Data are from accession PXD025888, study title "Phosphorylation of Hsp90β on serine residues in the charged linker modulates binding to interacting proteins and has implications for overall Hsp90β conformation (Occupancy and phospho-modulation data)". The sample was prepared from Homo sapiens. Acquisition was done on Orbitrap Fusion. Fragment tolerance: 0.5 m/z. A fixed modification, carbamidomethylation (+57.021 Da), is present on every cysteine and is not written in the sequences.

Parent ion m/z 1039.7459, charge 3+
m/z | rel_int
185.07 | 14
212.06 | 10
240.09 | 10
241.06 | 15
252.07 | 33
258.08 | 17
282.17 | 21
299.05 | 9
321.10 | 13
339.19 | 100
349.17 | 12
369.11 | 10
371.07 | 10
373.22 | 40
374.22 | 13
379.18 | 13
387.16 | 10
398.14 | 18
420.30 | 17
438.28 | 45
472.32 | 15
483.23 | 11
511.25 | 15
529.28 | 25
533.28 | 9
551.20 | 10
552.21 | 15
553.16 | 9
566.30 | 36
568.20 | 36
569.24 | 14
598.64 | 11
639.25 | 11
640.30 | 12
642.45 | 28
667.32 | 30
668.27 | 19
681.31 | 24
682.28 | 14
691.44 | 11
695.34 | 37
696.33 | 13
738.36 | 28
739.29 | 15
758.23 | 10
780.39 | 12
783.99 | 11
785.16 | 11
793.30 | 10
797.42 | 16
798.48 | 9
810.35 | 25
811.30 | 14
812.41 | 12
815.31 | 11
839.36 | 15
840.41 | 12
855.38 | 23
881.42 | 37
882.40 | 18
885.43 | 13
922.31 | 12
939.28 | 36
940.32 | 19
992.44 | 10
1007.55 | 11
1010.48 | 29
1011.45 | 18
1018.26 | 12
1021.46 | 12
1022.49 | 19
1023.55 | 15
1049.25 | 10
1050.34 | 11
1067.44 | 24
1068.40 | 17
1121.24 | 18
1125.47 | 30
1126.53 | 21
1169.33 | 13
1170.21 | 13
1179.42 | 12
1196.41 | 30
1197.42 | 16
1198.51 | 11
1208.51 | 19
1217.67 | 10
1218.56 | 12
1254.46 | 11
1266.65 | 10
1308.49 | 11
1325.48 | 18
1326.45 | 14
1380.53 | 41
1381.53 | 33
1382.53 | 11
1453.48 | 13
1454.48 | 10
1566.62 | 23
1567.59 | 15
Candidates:
* NHSVNEEEQEEQGEGS[+79.9663]EDEWEQVGPR[+10.0083], 99%
Modified residues: phosphorylation on S16 and a heavy SILAC label on R26; Molecular formula: C116[13C]6H180N33[15N]4O57P; Backbone bonds with an ion: 19 of 25; Order not fixed by the main ion series: N1-H2, S3-N5, G13-S16
Annotation: 339.19: y3+; 438.28: y4+; 1380.53: y12-H3PO4+; 695.34: y6+; 881.42: y7+; 566.30: y5+; 939.28: b8+; 252.07: b2+; 1381.53: y12-H3PO4+ isotope; 1125.47: y9+; 1196.41: b10+; 1010.48: y8+; 810.35: b7+; 1067.44: b9+; 681.31: b6+; 1566.62: y14-H3PO4+; 282.17: y2+; 1126.53: y9+ isotope; 940.32: b8+ isotope; 1011.45: y8+ isotope; 882.40: y7+ isotope; 1325.48: b11+; 1068.40: b9+ isotope; 420.30: y4-H2O+; 1197.42: b10+ isotope; 552.21: b5+; 1567.59: y14-H3PO4+ isotope; 811.30: b7+ isotope; 185.07: y1+; 1326.45: b11+ isotope; 1453.48: b12+; 321.10: b3-H2O+ or y3-H2O+; 696.33: y6+ isotope; 922.31: b8-NH3+; 1179.42: b10-NH3+; 783.99: y14-H3PO4++; 1254.46: y10+; 1308.49: b11-NH3+; 1454.48: b12+ isotope; 793.30: b7-NH3+; 992.44: y8-H2O+